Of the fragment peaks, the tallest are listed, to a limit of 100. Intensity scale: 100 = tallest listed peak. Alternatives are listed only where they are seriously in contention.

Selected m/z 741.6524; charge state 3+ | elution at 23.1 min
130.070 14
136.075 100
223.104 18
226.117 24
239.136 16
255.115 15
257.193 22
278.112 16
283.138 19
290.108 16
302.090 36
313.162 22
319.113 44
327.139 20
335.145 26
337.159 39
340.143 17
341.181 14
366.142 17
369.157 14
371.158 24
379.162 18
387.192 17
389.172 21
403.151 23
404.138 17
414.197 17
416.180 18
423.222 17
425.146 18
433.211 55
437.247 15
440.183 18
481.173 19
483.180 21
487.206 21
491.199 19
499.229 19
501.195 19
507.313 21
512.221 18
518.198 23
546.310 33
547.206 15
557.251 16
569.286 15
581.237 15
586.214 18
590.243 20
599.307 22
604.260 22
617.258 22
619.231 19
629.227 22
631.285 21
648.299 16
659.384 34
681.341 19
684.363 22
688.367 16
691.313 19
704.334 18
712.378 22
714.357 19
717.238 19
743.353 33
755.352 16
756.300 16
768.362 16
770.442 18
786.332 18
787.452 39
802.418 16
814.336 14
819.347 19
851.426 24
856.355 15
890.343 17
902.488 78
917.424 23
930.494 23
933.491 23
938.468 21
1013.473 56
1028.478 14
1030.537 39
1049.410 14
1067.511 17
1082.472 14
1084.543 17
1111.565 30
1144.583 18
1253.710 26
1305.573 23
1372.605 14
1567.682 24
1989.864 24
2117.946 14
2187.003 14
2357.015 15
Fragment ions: y3 = 335.145; b21 = 1989.864; b3 = 313.162; b12++ = 604.260; y4-NH3 = 389.172; b5 = 487.206; b6 = 590.243; y7 = 691.313; y12 = 1144.583; b22 = 2117.946
Hits:
1) SQPSSCCSDPSKPGGNVEGATQS [90%]
Molecular formula: C86H139N27O38S2 | Intensity explained: 9% | Cleavages seen: 9 of 22 | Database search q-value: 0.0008 | From protein: Sequestosome-1 (SQSTM1, Q13501) | Organism: Homo sapiens | Measured neutral mass: 2221.935 Da

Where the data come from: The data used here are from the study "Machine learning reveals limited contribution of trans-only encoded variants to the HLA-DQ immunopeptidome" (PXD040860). The sample material stems from Homo sapiens. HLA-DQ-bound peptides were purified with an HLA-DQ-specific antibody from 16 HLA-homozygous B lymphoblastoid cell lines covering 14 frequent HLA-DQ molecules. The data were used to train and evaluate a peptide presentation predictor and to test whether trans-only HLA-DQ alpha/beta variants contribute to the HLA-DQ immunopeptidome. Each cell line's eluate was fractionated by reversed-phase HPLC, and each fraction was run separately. Recorded for this sample: run type: fraction series; strain: IHW09075; material: HLA-homozygous B lymphoblastoid cells; medium: RPMI with 15% fetal bovine serum and sodium pyruvate; extract: HLA-DQ-bound peptides (SPVL3 antibody affinity eluate); fraction: RP-HPLC fraction 22. Note that the peptides were measured with no protease digestion. The mass spectrometer was TripleTOF 5600.